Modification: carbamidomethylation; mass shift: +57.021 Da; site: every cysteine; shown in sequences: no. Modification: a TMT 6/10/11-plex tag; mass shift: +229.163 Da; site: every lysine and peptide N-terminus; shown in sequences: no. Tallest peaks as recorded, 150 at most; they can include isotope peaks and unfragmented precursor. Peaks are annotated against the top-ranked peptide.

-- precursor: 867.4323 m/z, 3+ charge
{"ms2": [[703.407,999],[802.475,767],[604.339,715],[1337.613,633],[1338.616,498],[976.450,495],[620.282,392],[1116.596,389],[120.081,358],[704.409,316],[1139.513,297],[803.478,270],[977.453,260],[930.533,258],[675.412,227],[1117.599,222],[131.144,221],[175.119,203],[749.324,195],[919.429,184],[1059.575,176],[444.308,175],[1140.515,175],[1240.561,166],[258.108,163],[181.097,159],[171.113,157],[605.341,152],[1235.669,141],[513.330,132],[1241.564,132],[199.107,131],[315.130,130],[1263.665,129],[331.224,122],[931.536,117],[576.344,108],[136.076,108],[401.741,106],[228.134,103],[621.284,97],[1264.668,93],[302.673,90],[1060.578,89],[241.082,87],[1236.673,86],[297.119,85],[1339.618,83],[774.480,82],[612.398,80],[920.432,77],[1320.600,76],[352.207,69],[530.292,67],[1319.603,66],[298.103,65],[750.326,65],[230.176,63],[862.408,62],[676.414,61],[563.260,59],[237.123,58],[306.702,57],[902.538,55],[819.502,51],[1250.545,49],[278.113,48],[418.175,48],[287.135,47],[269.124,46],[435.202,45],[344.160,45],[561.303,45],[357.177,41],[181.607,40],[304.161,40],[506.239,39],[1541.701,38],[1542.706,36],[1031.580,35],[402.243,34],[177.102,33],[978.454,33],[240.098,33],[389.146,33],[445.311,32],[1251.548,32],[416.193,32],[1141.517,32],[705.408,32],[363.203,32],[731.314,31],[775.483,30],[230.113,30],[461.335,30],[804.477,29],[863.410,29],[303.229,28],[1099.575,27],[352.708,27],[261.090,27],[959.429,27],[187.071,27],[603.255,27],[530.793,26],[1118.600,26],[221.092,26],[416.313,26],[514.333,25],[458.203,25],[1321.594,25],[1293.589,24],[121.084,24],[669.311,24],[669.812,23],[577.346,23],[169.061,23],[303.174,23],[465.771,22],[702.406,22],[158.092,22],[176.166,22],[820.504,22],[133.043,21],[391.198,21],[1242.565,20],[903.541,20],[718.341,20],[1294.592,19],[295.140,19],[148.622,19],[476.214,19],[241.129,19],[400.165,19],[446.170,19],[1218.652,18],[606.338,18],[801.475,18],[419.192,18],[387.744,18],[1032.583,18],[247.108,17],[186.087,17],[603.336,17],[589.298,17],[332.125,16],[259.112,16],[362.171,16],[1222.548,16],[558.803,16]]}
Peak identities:
m/z 175.119: y(1)
m/z 304.161: y(2)
m/z 435.202: y(3)
m/z 506.239: y(4)
m/z 563.260: y(5)
m/z 620.282: y(6)
m/z 749.324: y(7)
m/z 862.408: y(8)
m/z 919.429: y(9)
m/z 976.450: y(10)
m/z 1139.513: y(11)
m/z 1240.561: y(12)
m/z 1337.613: y(13)
m/z 669.311: y(13)^2
m/z 1541.701: y(15)
m/z 604.339: b(3)
m/z 703.407: b(4)
m/z 802.475: b(5)
m/z 930.533: b(6)
m/z 1059.575: b(7)
m/z 1116.596: b(8)
m/z 1263.665: b(9)
m/z 158.092: y(1)-NH3
m/z 287.135: y(2)-NH3
m/z 418.175: y(3)-NH3
m/z 603.255: y(6)-NH3
m/z 731.314: y(7)-H2O
m/z 959.429: y(10)-NH3
m/z 1222.548: y(12)-H2O
m/z 1319.603: y(13)-H2O
m/z 1320.600: y(13)-NH3
m/z 1099.575: b(8)-NH3
m/z 576.344: a(3)
m/z 902.538: a(6)
m/z 1031.580: a(7)
m/z 1235.669: a(9)
m/z 169.061: EG-H2O internal
m/z 171.113: GL internal
m/z 181.097: PT-H2O internal
m/z 186.087: GGA internal
m/z 187.071: EG internal
m/z 199.107: PT internal
m/z 221.092: YG internal
m/z 228.134: VQ internal
m/z 230.113: QE-CO internal
m/z 240.098: QE-H2O internal
m/z 258.108: QE internal
m/z 261.090: ME internal
m/z 278.113: YGG internal
m/z 297.119: QEG-H2O internal
m/z 315.130: QEG internal
m/z 332.125: AME internal
m/z 344.160: PTY-H2O internal
m/z 357.177: VQE internal
m/z 362.171: PTY internal
m/z 389.146: GAME internal
m/z 391.198: YGGL internal
m/z 419.192: PTYG internal
m/z 476.214: PTYGG internal
m/z 589.298: PTYGGL internal
m/z 120.081: immonium F
m/z 133.043: immonium C(cam)
m/z 136.076: immonium Y
m/z 131.144: reporter
m/z 121.084: immonium F M+1
m/z 259.112: QE internal M+1
m/z 577.346: a(3) M+1
m/z 605.341: b(3) M+1
m/z 621.284: y(6) M+1
m/z 669.812: y(13)^2 M+1
m/z 704.409: b(4) M+1
m/z 705.408: b(4) M+2
m/z 750.326: y(7) M+1
m/z 803.478: b(5) M+1
m/z 804.477: b(5) M+2
m/z 863.410: y(8) M+1
m/z 903.541: a(6) M+1
m/z 920.432: y(9) M+1
m/z 931.536: b(6) M+1
m/z 977.453: y(10) M+1
m/z 978.454: y(10) M+2
m/z 1032.583: a(7) M+1
m/z 1060.578: b(7) M+1
m/z 1117.599: b(8) M+1
m/z 1118.600: b(8) M+2
m/z 1140.515: y(11) M+1
m/z 1141.517: y(11) M+2
m/z 1236.673: a(9) M+1
m/z 1241.564: y(12) M+1
m/z 1242.565: y(12) M+2
m/z 1264.668: b(9) M+1
m/z 1321.594: y(13)-NH3 M+1
m/z 1338.616: y(13) M+1
m/z 1339.618: y(13) M+2
m/z 1542.706: y(15) M+1
Interpretation: TLCVVQEGFPTYGGLEGGAMER (almost certain)
Modified residues: only the fixed ones | Calculated mass: 2599.2613 Da | Error: +5.3 ppm | Intensity explained: 83% | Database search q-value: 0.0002 | Neutral mass: 2599.275 Da | Order not shown by the fragments: T1-C3

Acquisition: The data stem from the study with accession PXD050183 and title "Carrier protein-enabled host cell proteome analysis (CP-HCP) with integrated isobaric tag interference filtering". Origin (species): Escherichia coli. The study tests how a high-abundance recombinant protein (BSA) interferes with quantification of E. coli host cell proteins in TMT-multiplexed carrier-proteome experiments. It compares MS2 and MS3 (SPS with real-time search) acquisition methods and introduces an interference detection channel to flag co-isolation and co-fragmentation. Sample conditions: strain: DH5-alpha; material: cell lysate digest; medium: LB broth. Proteins were subjected to digestion with trypsin. Instrument = Orbitrap Fusion; fragmentation = HCD.